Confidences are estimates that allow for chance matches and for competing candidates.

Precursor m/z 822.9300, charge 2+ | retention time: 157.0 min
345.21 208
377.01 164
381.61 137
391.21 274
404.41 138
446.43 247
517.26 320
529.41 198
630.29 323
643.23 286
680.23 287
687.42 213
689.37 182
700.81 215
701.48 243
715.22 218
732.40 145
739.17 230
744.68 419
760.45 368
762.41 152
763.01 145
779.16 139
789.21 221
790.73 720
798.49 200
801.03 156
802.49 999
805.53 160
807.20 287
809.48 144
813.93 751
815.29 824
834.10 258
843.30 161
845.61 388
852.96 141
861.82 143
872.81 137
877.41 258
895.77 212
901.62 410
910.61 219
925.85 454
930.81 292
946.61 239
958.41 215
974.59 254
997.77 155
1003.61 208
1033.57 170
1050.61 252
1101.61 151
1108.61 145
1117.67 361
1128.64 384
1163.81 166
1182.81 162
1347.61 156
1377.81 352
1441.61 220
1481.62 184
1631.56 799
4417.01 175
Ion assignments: y4 446.43 | y5 +A 517.26 | y6 +L 630.29 | y7 +A 701.48 | y8 +T 802.49 | y9 +V 901.62 | y11 +DT 1117.67 | y13 +LM(ox) 1377.81 | y13^2+ 689.37 | b6 643.23 | b7 +T 744.68 | b8 +V 843.30 | b11 +TAL 1128.64 | b14 +AEL 1441.61 | precursor-H2O^2+ 813.93
Best candidate: GPILM(ox)DTVTALAELGK
Conf.: almost certain, 99%
Close rivals: none
Modified residues: oxidation on M5; Elemental formula: C72H125N17O24S; Error: -21.2 ppm; Explained intensity: 32%; Backbone bonds with an ion: 10 of 15; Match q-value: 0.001; Measured neutral mass: 1643.845 Da; Residues the ladder does not order: G1-I3, L4-M5, E13-L14, G15-K16

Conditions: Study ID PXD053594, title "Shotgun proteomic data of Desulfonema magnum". Source organism: Desulfonema magnum str. Montpellier. The sample: material: cells; medium: propionate; extract: whole-cell lysate, in-solution tryptic digest (shotgun). Protein cleavage by trypsin. The mass spectrometer was Bruker Daltonics amaZon series. Fragment masses are of low resolution, good to about 0.5 m/z.